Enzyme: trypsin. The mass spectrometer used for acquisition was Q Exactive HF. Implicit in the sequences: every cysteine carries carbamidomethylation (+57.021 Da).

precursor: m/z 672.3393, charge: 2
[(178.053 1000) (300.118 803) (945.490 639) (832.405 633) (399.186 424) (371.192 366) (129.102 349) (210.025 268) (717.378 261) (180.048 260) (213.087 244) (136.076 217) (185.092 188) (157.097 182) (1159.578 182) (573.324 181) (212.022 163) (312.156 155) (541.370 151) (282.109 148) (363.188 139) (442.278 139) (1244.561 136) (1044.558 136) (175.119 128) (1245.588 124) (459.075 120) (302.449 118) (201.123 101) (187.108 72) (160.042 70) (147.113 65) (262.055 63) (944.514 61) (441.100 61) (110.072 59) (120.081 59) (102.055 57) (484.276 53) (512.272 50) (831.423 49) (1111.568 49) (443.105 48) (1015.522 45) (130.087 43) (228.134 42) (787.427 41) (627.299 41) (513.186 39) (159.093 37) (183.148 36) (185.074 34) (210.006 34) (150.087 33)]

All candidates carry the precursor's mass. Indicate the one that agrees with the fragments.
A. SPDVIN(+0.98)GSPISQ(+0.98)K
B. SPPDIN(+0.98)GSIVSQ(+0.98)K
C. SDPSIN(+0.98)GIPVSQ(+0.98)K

A - SPDVIN(+0.98)GSPISQ(+0.98)K. Count of matched b and y ions: 13 for A, 4 for B and 4 for C.

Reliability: 0.99
What each peak is: y1-H2O+ (129.102), y1-NH3+ (130.087), y1+ (147.113), a2+ (157.097), b2+ (185.092), IS internal (201.123), PD internal (213.087), b3-H2O+ (282.109), b3+ (300.118), PDV internal (312.156), y3+ (363.188), a4+ (371.192), b4+ (399.186), a5+ (484.276), b5+ (512.272), y5+ (573.324), b6+ (627.299), y7+ (717.378), y8+ (832.405), y9+ (945.490), y10+ (1044.558), y11+ (1159.578)